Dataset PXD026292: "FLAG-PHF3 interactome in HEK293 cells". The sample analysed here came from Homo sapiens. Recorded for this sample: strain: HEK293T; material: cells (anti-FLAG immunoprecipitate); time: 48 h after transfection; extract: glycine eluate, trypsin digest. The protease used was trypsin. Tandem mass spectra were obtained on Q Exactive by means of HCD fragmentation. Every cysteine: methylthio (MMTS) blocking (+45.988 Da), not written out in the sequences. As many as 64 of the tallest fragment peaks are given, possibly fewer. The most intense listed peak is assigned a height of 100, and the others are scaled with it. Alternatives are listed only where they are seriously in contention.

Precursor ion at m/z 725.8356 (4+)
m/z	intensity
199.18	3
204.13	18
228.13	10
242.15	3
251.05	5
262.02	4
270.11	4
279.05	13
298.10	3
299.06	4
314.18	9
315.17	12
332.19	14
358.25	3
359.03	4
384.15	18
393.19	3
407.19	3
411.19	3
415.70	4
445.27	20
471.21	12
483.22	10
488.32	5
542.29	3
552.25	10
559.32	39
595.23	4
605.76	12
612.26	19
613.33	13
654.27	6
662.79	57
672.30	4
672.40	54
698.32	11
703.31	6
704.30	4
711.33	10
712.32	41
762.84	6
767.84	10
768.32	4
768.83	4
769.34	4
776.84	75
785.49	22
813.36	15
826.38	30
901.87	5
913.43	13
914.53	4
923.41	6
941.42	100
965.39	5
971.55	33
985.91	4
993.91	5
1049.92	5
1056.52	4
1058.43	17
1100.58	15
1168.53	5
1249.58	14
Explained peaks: y2+ at 204.13, int. IN at 228.13, int. LQ at 242.15, int. CE-CO at 251.05, int. PGD at 270.11, int. CE at 279.05, y3-H2O+ at 314.18, y3-NH3+ at 315.17, y3+ at 332.19, int. PGDN at 384.15, b6++ at 407.19, y4+ at 445.27, b7++ at 471.21, int. PGDNV at 483.22, y5-NH3+ at 542.29, b4+ at 552.25, y5+ at 559.32, b10++ at 605.76, int. PGDNVE at 612.26, b11-NH3++ at 654.27, b11++ at 662.79, y6+ at 672.40, b12-H2O++ at 703.31, b12++ at 712.32, b13-H2O++ at 767.84, b13-NH3++ at 768.32, b13-NH3++ 13C at 768.83, b13++ at 776.84, y7+ at 785.49, b6+ at 813.36, b14++ at 826.38, a7+ at 913.43, y8+ at 914.53, b7-H2O+ at 923.41, b7+ at 941.42, b16++ at 965.39, y9+ at 971.55, b17++ at 993.91, b18-NH3++ at 1049.92, b18++ at 1058.43, y10+ at 1100.58, y11+ at 1249.58
Best candidate: EREHNFQPGDNVEVCEGELINLQGK [99%]
Modified residues: only the fixed ones | Theoretical neutral mass: 2899.3229 Da | Error: -3.3 ppm | Explained intensity: 88% | Protein match: Transcription elongation factor SPT5 (SUPT5H, O00267) | Protein positions: 415-439 | Organism: Homo sapiens | Neutral mass: 2899.313 Da | Order not fixed by the main ion series: E1-H4, N5-F6, P8-D10, G24-K25